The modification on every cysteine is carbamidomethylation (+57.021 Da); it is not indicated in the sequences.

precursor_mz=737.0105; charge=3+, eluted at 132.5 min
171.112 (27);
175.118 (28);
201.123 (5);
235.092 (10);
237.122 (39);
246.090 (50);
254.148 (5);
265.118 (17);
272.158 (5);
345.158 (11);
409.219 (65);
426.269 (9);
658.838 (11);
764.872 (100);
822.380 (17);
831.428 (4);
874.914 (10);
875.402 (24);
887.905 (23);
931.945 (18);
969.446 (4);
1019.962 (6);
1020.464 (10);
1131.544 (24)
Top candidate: VATYMDPDGKGQDWNLEAAK (strong, 90%)
Error: -2.7 ppm; Explained intensity: 57%; Cleavages seen: 8 of 19; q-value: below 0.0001; Protein match: Mannose/glucose ABC transporter, glucose-binding periplasmic protein (gtsA, Q88P38); Taxon: Pseudomonas putida; Measured neutral mass: 2208.010 Da
Assignments:
m/z 171.11: b2
m/z 201.12: y2-NH3
m/z 237.12: internal-TY-CO
m/z 254.15: b3-H2O
m/z 265.12: internal-TY
m/z 272.16: b3
m/z 658.84: y12++
m/z 764.87: y14++
m/z 822.38: y15++
m/z 831.43: y7
m/z 887.91: y16++
m/z 969.45: y17++
m/z 1019.96: y18++
m/z 1020.46: y18++ isotope
m/z 1131.54: y10

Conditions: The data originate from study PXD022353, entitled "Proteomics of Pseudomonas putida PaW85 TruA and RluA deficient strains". Biological source: Pseudomonas putida KT2440. Sample conditions: strain: PaW85 (KT2440 isogenic); material: whole cells; genotype: rluA deletion; medium: M9 glucose + casamino acids; time: mid-log phase. Enzymatic digestion was performed using trypsin. The instrument was LTQ Orbitrap XL.